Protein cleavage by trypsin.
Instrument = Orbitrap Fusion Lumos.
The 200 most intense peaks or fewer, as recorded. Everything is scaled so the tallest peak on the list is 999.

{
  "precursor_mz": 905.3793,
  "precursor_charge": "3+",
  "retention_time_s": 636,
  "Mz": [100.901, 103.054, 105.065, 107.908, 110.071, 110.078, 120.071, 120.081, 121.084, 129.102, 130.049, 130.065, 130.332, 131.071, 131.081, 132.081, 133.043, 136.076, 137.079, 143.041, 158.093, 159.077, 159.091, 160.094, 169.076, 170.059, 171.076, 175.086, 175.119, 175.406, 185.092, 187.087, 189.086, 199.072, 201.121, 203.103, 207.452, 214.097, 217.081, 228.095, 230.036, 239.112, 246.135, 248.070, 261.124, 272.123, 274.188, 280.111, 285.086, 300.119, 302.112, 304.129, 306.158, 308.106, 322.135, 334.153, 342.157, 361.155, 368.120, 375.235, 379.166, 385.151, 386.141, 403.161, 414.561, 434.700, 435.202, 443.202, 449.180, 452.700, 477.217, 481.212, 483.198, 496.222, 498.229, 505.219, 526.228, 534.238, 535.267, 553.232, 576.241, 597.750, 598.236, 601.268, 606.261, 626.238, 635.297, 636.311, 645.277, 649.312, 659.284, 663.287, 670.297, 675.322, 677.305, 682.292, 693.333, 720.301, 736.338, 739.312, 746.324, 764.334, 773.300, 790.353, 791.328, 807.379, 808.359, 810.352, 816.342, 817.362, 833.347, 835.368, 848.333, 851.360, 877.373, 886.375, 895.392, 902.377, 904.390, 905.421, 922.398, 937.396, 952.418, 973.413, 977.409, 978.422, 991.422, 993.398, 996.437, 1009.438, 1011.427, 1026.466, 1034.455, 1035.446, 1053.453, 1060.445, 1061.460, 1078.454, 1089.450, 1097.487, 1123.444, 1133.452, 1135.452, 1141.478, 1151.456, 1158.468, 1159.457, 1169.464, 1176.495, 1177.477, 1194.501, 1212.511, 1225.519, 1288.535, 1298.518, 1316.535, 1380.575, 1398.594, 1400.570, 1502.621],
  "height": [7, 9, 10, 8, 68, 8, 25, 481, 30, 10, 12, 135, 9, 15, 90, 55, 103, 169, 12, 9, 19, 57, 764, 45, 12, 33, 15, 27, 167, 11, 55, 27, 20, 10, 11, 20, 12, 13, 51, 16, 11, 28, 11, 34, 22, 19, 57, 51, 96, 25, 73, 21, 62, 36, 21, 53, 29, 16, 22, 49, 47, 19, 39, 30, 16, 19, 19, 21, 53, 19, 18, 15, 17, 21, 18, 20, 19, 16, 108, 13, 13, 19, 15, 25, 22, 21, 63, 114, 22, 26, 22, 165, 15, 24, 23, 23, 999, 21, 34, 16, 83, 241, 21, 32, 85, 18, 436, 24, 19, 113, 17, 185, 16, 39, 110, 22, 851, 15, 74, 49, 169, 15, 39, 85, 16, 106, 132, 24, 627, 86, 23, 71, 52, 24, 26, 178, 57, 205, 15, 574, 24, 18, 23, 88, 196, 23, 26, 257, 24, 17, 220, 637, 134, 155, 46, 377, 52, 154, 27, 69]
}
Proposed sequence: SAYGFHTASSC[Carbamidomethyl]FWDTTSDGTC[Carbamidomethyl]TVR [almost certain, 99%]
Calculated monoisotopic mass: 2713.1173 Da
Explained intensity: 80%
Cleavages seen: 22 of 23
Measured neutral mass: 2713.116 Da
Order not shown by the fragments: S1-A2
What each peak is: y1 +R 175.12, y2 +V 274.19, y3 +T 375.24, y4 +C[Carbamidomethyl] 535.27, y5 +T 636.31, y6 +G 693.33, y7 +D 808.36, y8 +S 895.39, y9 +T 996.44, y10 +T 1097.49, y11 +D 1212.51, y12 +W 1398.59, b2 +SA 159.08, b3 +Y 322.14, b4 +G 379.17, b5 +F 526.23, b6 +H 663.29, b7 +T 764.33, b8 +A 835.37, b9 +S 922.40, b10 +S 1009.44, b10²⁺ 505.22, b11 +C[Carbamidomethyl] 1169.46, b12 +F 1316.54, b13 +W 1502.62, y1-NH3 158.09, y6-H2O 675.32, y7-H2O 790.35, y7-NH3 791.33, y8-H2O 877.37, y9-H2O 978.42, y11-H2O 1194.50, y11-H2O²⁺ 597.75, y12-H2O 1380.58, b3-H2O 304.13, b4-H2O 361.16, b6-H2O 645.28, b7-H2O 746.32, b8-H2O 817.36, b9-H2O²⁺ 452.70, b10-H2O 991.42, b10-H2O²⁺ 496.22, b11-H2O 1151.46, b12-H2O 1298.52, a2 131.08, a7 736.34, a8 807.38, a11 1141.48, a12 1288.54, int. TS-H2O 171.08, int. TT-H2O 185.09, int. TS 189.09, int. DT-H2O 199.07, int. TV 201.12, int. TT 203.10, int. DT 217.08, int. HT 239.11, int. SC[Carbamidomethyl] 248.07, int. C[Carbamidomethyl]F-CO 280.11, int. WD 302.11, int. FW-CO 306.16, int. C[Carbamidomethyl]F 308.11, int. FW 334.15, int. GFH 342.16, int. WDT-H2O 385.15, int. WDT 403.16, int. GFHT 443.20, int. FWD 449.18, imm(H) 110.07, imm(F) 120.08, imm(C(cam)) 133.04, imm(Y) 136.08, imm(W) 159.09, imm(F) 13C 121.08, imm(Y) 13C 137.08, imm(W) 13C 160.09